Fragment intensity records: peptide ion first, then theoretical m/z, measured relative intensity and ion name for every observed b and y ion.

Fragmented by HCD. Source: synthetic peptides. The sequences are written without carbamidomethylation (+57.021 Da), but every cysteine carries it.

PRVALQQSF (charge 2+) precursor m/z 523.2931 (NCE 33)
166.086 65 y(1)+
253.118 46 y(2)+
254.161 5 b(2)+
269.179 7 b(5)++
333.208 18 b(6)++
353.230 15 b(3)+
381.177 3 y(3)+
397.238 11 b(7)++
424.267 41 b(4)+
440.754 8 b(8)++
509.235 1 y(4)+
537.351 83 b(5)+
665.409 100 b(6)+
793.468 58 b(7)+
880.500 20 b(8)+

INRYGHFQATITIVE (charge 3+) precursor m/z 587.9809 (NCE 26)
148.060 75 y(1)+
247.129 47 y(2)+
508.757 6 b(8)++
544.275 8 b(9)++
594.799 23 b(10)++
651.341 26 b(11)++
701.865 100 b(12)++
758.407 53 b(13)++
807.941 19 b(14)++

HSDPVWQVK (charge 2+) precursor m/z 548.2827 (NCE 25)
147.113 52 y(1)+
225.098 71 b(2)+
246.181 63 y(2)+
340.125 80 b(3)+
361.666 21 b(6)++
374.240 24 y(3)+
378.724 2 y(6)++
425.696 18 b(7)++
437.178 2 b(4)+
475.230 7 b(8)++
536.246 66 b(5)+
560.319 29 y(4)+
659.388 2 y(5)+
722.326 33 b(6)+
756.440 100 y(6)+
850.384 75 b(7)+
871.467 53 y(7)+
949.453 41 b(8)+
958.499 72 y(8)+

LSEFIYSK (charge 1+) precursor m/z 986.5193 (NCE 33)
147.113 17 y(1)+
201.123 28 b(2)+
234.145 50 y(2)+
330.166 76 b(3)+
397.208 97 y(3)+
477.234 100 b(4)+
510.292 30 y(4)+
590.318 16 b(5)+
657.361 20 y(5)+
786.403 7 y(6)+
873.435 7 y(7)+

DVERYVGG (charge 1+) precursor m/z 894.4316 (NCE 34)
215.103 22 b(2)+
232.129 3 y(3)+
344.145 19 b(3)+
395.193 4 y(4)+
500.246 50 b(4)+
551.294 42 y(5)+
663.310 13 b(5)+
680.336 9 y(6)+
762.378 8 b(6)+
779.405 100 y(7)+
819.400 6 b(7)+

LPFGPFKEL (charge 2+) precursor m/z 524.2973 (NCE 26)
132.102 4 y(1)+
211.144 13 b(2)+
261.145 2 y(2)+
317.184 3 y(5)++
358.213 5 b(3)+
389.239 4 y(3)+
415.234 5 b(4)+
419.229 6 y(7)++
458.750 16 b(8)++
467.755 100 y(8)++
633.361 10 y(5)+
659.355 5 b(6)+
690.382 20 y(6)+
787.450 9 b(7)+
837.451 26 y(7)+
916.493 4 b(8)+
934.503 13 y(8)+

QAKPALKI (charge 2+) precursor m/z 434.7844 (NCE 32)
132.102 44 y(1)+
200.103 15 b(2)+
260.197 100 y(2)+
271.189 3 y(5)++
305.190 5 b(6)++
328.198 5 b(3)+
335.237 8 y(6)++
369.237 65 b(7)++
373.281 15 y(3)+
425.251 9 b(4)+
444.318 8 y(4)+
496.288 14 b(5)+
541.371 73 y(5)+
609.372 48 b(6)+
669.466 29 y(6)+
737.467 9 b(7)+
740.503 14 y(7)+

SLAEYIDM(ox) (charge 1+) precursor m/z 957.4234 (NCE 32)
166.053 30 y(1)+
201.123 36 b(2)+
272.160 44 b(3)+
281.080 100 y(2)+
394.164 21 y(3)+
401.203 67 b(4)+
557.228 18 y(4)+
564.266 34 b(5)+
677.350 6 b(6)+

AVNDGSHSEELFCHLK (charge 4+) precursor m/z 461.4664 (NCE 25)
147.113 8 y(1)+
171.113 46 b(2)+
260.197 7 y(2)+
279.147 3 y(4)++
285.156 2 b(3)+
352.681 14 y(5)++
397.256 6 y(3)+
409.223 10 y(6)++
433.877 2 y(10)+++
457.204 3 b(5)+
462.887 1 y(11)+++
473.744 2 y(7)++
481.894 17 y(12)+++
520.237 22 y(13)+++
557.286 25 y(4)+
558.251 100 y(14)+++
581.782 6 y(9)++
591.274 14 y(15)+++
650.311 11 y(10)++
693.827 6 y(11)++
704.355 33 y(5)+
722.338 61 y(12)++
779.851 42 y(13)++
817.439 7 y(6)+
836.873 13 y(14)++
946.482 3 y(7)+
1026.412 1 b(10)+
1075.524 2 y(8)+
1162.556 3 y(9)+

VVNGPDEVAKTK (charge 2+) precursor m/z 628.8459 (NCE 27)
147.113 6 y(1)+
199.144 38 b(2)+
248.160 11 y(2)+
313.187 12 b(3)+
370.208 5 b(4)+
376.255 6 y(3)+
444.245 8 y(8)++
447.293 6 y(4)+
472.756 10 y(9)++
529.777 100 y(10)++
546.361 5 y(5)+
579.312 30 y(11)++
582.288 2 b(6)+
675.404 8 y(6)+
810.399 2 b(8)+
881.436 2 b(9)+
887.483 25 y(8)+
944.505 42 y(9)+
1009.531 2 b(10)+
1058.548 80 y(10)+
1110.579 4 b(11)+
1157.616 3 y(11)+

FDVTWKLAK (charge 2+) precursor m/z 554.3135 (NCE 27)
147.113 24 y(1)+
218.150 15 y(2)+
263.103 83 b(2)+
331.234 12 y(3)+
362.171 19 b(3)+
373.732 8 y(6)++
423.266 77 y(7)++
459.329 16 y(4)+
463.219 11 b(4)+
480.779 36 y(8)++
645.408 39 y(5)+
649.298 4 b(5)+
746.456 100 y(6)+
845.524 65 y(7)+
890.477 10 b(7)+
960.551 35 y(8)+
961.514 25 b(8)+

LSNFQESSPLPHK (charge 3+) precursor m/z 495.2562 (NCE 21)
147.113 5 y(1)+
201.123 29 b(2)+
296.184 12 y(5)++
315.166 4 b(3)+
339.700 4 y(6)++
381.224 19 y(3)+
383.216 4 y(7)++
447.738 3 y(8)++
462.235 3 b(4)+
494.309 1 y(4)+
511.767 10 y(9)++
585.301 20 y(10)++
590.293 7 b(5)+
591.361 32 y(5)+
642.323 86 y(11)++
669.328 3 b(12)++
678.393 10 y(6)+
685.839 100 y(12)++
719.336 5 b(6)+
765.425 11 y(7)+
806.368 2 b(7)+
893.400 2 b(8)+
894.468 6 y(8)+
990.453 1 b(9)+
1022.527 4 y(9)+

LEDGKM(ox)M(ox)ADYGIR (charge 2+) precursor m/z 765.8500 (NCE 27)
175.119 21 y(1)+
243.134 14 b(2)+
345.224 14 y(3)+
358.161 7 b(3)+
415.182 7 b(4)+
494.715 4 y(8)++
508.288 100 y(4)+
543.277 14 b(5)+
558.762 11 y(9)++
587.273 57 y(10)++
623.315 14 y(5)+
644.787 68 y(11)++
690.313 7 b(6)+
694.352 18 y(6)+
709.308 11 y(12)++
837.348 7 b(7)+
841.387 14 y(7)+
988.423 29 y(8)+
1023.412 36 b(9)+
1288.566 7 y(11)+

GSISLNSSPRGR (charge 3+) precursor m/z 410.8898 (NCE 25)
145.061 2 b(2)+
330.183 1 y(6)++
345.177 1 b(4)+
387.204 10 y(7)++
443.746 20 y(8)++
487.262 100 y(9)++
543.804 24 y(10)++